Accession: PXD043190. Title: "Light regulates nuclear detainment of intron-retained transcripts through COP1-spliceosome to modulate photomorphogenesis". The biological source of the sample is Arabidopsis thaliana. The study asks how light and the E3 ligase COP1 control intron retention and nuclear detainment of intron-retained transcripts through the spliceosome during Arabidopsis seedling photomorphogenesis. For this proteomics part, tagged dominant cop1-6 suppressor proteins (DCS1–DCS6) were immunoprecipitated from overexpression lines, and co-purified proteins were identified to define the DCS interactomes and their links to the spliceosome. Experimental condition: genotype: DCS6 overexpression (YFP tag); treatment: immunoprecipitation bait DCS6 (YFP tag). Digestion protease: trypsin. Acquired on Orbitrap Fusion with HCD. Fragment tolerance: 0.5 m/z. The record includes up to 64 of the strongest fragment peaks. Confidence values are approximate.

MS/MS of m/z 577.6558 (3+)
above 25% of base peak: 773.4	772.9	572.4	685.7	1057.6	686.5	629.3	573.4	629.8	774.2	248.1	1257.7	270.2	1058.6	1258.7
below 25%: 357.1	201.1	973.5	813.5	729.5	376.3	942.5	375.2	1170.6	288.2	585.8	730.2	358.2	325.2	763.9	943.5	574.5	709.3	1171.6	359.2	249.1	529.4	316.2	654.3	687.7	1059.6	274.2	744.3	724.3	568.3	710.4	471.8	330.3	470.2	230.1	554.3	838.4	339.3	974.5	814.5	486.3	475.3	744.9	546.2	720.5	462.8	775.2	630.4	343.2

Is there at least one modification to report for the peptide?
No modification to report.

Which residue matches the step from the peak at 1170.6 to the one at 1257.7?
With a residue mass of 87.0, serine (S) matches the gap of 87.1.

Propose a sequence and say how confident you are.
SVSSISIDEKLPVQTK
Assignment confidence: high, 99%
Alternative assignments: -

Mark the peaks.
y2: 248.1
b3: 274.2
y3: 376.3
y8-H2O(2+): 462.8
y8(2+): 471.8
y4: 475.3
y9(2+): 529.4
y5-H2O: 554.3
y5: 572.4
y5 isotope: 573.4
y10(2+): 585.8
y11(2+): 629.8
y12(2+) or y6: 685.7
y13-H2O(2+): 720.5
y13(2+): 729.5
y14-H2O(2+): 763.9
y14(2+): 772.9
y7: 813.5
y7 isotope: 814.5
y8: 942.5
y8 isotope: 943.5
y9: 1057.6
y9 isotope: 1058.6
y10: 1170.6
y10 isotope: 1171.6
y11: 1257.7
y11 isotope: 1258.7

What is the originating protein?
(thale cress) hypothetical protein (AT9943_LOCUS5496, A0A7G2E7B3), residues 714 to 729 (shared; other genes: 2).